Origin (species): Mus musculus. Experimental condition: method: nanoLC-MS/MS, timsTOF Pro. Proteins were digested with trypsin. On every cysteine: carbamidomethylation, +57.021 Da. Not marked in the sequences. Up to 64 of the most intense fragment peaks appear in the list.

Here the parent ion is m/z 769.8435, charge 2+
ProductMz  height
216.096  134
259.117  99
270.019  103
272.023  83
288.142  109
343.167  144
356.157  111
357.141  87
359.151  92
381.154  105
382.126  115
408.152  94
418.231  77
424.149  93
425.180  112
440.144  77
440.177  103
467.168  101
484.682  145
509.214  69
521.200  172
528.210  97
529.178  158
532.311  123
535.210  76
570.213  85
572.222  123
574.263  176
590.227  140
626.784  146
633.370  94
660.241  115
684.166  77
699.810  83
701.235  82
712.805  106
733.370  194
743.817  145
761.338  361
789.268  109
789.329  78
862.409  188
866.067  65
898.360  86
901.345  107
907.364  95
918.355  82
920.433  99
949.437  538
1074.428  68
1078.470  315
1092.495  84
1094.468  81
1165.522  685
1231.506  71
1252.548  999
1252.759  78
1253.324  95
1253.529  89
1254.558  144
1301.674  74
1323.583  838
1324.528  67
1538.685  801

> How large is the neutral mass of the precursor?
It comes to 1537.672 Da, via (m/z − 1.00728) × 2.

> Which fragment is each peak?
m/z 216.10: b2+
m/z 356.16: b4-H2O+
m/z 357.14: b4-NH3+
m/z 418.23: y4+
m/z 572.22: b6-H2O+
m/z 574.26: y11-H2O++
m/z 590.23: b6+
m/z 626.78: y12++
m/z 660.24: b7-NH3+
m/z 733.37: y7+
m/z 761.34: precursor-NH3++
m/z 862.41: y8+
m/z 949.44: y9+
m/z 1078.47: y10+
m/z 1165.52: y11+
m/z 1252.55: y12+
m/z 1323.58: y13+

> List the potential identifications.
NTASSESESDLGVN[+0.9840]K
ID confidence: 0.95

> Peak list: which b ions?
b2 and b6.

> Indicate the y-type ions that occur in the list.
y4, y7, y8, y9, y10, y11, y12 and y13.

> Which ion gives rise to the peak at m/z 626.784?
Ion y12++ is the peak at m/z 626.784: the last 12 residues (SSESESDLGVNK), charge 2+.

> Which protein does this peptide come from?
Cylicin-1 (Cylc1, A0A1B0GR13), residues 489 to 503.